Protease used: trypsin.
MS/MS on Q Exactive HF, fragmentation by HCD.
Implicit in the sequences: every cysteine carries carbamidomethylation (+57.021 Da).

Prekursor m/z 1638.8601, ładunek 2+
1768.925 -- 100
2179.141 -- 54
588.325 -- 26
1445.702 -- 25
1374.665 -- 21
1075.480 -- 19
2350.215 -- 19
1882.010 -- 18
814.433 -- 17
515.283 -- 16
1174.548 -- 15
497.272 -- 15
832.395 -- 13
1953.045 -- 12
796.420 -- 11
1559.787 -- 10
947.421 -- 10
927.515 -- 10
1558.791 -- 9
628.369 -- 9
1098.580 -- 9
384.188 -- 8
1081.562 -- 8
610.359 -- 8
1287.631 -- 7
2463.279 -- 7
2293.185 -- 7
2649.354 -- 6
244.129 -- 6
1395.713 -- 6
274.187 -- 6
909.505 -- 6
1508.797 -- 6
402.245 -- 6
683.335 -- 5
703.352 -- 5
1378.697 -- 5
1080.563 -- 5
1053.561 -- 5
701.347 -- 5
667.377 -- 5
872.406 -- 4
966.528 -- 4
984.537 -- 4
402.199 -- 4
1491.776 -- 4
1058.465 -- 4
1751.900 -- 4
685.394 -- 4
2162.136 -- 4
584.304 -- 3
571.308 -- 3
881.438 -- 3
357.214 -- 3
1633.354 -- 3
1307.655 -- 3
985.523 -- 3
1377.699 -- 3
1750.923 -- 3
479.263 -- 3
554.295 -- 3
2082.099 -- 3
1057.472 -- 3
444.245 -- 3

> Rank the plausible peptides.
TAAISALGELGNPEALPLLASLVQDEDWQVR (high, 99%)

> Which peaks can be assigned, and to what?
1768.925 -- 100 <y15>
2179.141 -- 54 <y19>
588.325 -- 26 <y4>
1445.702 -- 25 <y12>
1374.665 -- 21 <y11>
1075.480 -- 19 <y8>
2350.215 -- 19 <y21>
1882.010 -- 18 <y16>
814.433 -- 17 <b9>
515.283 -- 16 <b6>
1174.548 -- 15 <y9>
497.272 -- 15 <b6-H2O>
832.395 -- 13 <y6>
1953.045 -- 12 <y17>
796.420 -- 11 <b9-H2O>
1559.787 -- 10 <y13 M+1>
947.421 -- 10 <y7>
927.515 -- 10 <b10>
1558.791 -- 9 <y13>
628.369 -- 9 <b7>
1098.580 -- 9 <b12>
384.188 -- 8 <none>
1081.562 -- 8 <b12-NH3>
610.359 -- 8 <b7-H2O>
1287.631 -- 7 <y10>
2463.279 -- 7 <y22>
2293.185 -- 7 <y20>
2649.354 -- 6 <y24>
244.129 -- 6 <b3>
1395.713 -- 6 <b15>
274.187 -- 6 <y2>
909.505 -- 6 <b10-H2O>
1508.797 -- 6 <b16>
402.245 -- 6 <y3>
683.335 -- 5 <none>
703.352 -- 5 <y5>
1378.697 -- 5 <b15-NH3>
1080.563 -- 5 <b12-H2O>
1053.561 -- 5 <none>
701.347 -- 5 <none>
667.377 -- 5 <b8-H2O>
872.406 -- 4 <none>
966.528 -- 4 <b11-H2O>
984.537 -- 4 <b11>
402.199 -- 4 <none>
1491.776 -- 4 <b16-NH3>
1058.465 -- 4 <none>
1751.900 -- 4 <y15-NH3>
685.394 -- 4 <b8>
2162.136 -- 4 <none>
584.304 -- 3 <none>
571.308 -- 3 <none>
881.438 -- 3 <none>
357.214 -- 3 <b4>
1633.354 -- 3 <none>
1307.655 -- 3 <b14-NH3>
985.523 -- 3 <none>
1377.699 -- 3 <b15-H2O>
1750.923 -- 3 <y15-H2O>
479.263 -- 3 <none>
554.295 -- 3 <none>
2082.099 -- 3 <y18>
1057.472 -- 3 <y8-H2O>
444.245 -- 3 <b5>

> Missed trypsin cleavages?
Missed cleavages: none.

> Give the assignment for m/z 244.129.
m/z: 244.129 | Ion: b3 | Description: the first 3 residues (TAA), charge 1+